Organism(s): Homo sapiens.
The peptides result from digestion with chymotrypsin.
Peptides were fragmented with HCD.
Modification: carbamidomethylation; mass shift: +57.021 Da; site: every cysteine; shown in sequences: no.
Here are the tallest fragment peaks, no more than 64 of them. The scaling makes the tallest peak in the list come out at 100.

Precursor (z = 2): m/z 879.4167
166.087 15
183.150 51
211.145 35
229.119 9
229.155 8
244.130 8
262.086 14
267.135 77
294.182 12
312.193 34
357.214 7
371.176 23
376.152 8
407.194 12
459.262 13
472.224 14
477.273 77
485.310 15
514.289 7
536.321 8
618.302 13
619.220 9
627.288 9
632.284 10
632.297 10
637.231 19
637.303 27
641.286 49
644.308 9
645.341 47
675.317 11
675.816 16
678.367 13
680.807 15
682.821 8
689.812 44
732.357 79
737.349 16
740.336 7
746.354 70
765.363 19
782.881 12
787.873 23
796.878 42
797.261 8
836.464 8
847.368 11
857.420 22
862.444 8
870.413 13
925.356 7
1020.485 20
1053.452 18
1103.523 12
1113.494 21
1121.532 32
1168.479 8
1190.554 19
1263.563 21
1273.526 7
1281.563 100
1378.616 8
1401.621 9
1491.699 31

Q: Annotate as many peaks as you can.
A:
y(1): 166.09
y(2): 267.14
y(4): 477.27
y(5): 637.30
y(9): 1113.49
y(10): 1273.53
y(11): 1401.62
y(12)++: 765.36
b(2): 229.12
b(3): 357.21
b(4): 485.31
b(5): 645.34
b(7): 857.42
b(8): 1020.49
b(9): 1121.53
b(10): 1281.56
b(10)++: 641.29
b(11): 1378.62
b(11)++: 689.81
b(12): 1491.70
b(12)++: 746.35
b(13)++: 796.88
y(4)-H2O: 459.26
b(9)-H2O: 1103.52
b(10)-H2O: 1263.56
b(10)-H2O++: 632.28
b(11)-H2O++: 680.81
b(12)-H2O++: 737.35
b(13)-H2O++: 787.87
parent-H2O++: 870.41
internal-PI-CO: 183.15
internal-PI: 211.15
internal-DK: 244.13
internal-TC: 262.09
internal-PIT-H2O: 294.18
internal-PIT: 312.19
internal-CPI: 371.18
internal-PDY: 376.15
internal-TCPI: 472.22
internal-PDYTC: 637.23

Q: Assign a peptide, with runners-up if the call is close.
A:
* IDKKCPDYTCPITF: 99%

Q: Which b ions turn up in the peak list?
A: b2, b3, b4, b5, b7, b8, b9, b10, b11, b12 and b13.